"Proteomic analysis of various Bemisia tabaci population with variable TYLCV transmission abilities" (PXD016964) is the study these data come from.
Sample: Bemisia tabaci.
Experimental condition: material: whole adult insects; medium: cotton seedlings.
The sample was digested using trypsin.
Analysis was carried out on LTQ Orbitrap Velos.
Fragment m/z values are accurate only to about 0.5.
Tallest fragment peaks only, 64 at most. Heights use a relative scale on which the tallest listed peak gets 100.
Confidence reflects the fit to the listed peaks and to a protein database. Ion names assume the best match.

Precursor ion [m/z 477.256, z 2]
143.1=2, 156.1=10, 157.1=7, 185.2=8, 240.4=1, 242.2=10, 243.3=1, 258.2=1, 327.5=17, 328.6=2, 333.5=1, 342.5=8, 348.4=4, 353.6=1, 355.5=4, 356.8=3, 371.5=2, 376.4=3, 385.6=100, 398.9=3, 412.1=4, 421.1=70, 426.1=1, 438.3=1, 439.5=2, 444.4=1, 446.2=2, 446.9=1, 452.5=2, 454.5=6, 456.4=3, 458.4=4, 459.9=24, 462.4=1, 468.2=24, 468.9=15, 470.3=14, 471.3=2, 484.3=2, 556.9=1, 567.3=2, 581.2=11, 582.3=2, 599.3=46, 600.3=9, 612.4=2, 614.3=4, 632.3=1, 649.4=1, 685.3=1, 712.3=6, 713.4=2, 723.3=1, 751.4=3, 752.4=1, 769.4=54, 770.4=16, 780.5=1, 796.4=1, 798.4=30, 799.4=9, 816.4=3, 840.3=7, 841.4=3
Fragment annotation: y(1)+ at 156.1, y(4)+ at 470.3, y(5)+ at 599.3, y(6)+ at 712.3, y(6)++ at 356.8, y(7)+ at 769.4, y(7)++ at 385.6, y(8)+ at 840.3, y(8)++ at 421.1, b(2)+ at 185.2, b(3)+ at 242.2, b(6)+ at 612.4, b(8)+ at 798.4, y(5)-H2O+ at 581.2, y(7)-H2O+ at 751.4, p-H2O++ at 468.2, y(4)+ isotope at 471.3, y(5)+ isotope at 600.3, y(6)+ isotope at 713.4, y(7)+ isotope at 770.4, b(8)+ isotope at 799.4, y(8)+ isotope at 841.4
Best candidate: LAGIEKGEH, probability 99%
Molecular formula: C41H68N12O14
Calculated mass: 952.4978 Da
Matched intensity: 75%
Backbone bonds with an ion: 7 of 8
Measured neutral mass: 952.497 Da